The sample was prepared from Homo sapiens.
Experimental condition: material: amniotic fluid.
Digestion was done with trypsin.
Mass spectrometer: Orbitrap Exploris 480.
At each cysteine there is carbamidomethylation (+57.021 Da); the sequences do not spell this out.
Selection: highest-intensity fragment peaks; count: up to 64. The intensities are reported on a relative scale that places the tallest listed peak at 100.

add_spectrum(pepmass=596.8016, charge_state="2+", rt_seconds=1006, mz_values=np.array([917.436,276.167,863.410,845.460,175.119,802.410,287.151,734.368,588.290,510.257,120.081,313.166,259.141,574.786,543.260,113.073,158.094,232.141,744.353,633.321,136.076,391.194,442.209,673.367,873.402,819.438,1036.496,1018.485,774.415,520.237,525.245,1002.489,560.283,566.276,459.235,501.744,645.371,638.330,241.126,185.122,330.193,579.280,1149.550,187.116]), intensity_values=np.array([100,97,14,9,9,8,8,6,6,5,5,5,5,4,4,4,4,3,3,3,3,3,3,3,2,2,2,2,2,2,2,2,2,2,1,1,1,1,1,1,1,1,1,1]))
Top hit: [+26.0157]-FRETLEDTR
Confidence: 0.90
Modified residues: an acetaldehyde adduct on the N-terminus
Monoisotopic mass: 1191.5884 Da
Mass error: +0.2 ppm
Matched intensity: 85%
Backbone bonds with an ion: 8 of 8
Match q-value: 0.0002
Taxon: Homo sapiens
Neutral mass: 1191.589 Da
Explained peaks:
b7 917.436
y2 276.167
y7 863.410
y1 175.119
b6 802.410
y6 734.368
precursor-NH3²⁺ 588.290
y8²⁺ 510.257
F immonium 120.081
b2-NH3 313.166
y2-NH3 259.141
b4-NH3 543.260
y1-NH3 158.094
y5 633.321
y3 391.194
b3-NH3 442.209
b5 673.367
b8 1018.485
a6 774.415
y4 520.237
y8-NH3 1002.489
b4 560.283
b3 459.235
y8-NH3²⁺ 501.744
a5 645.371
b2 330.193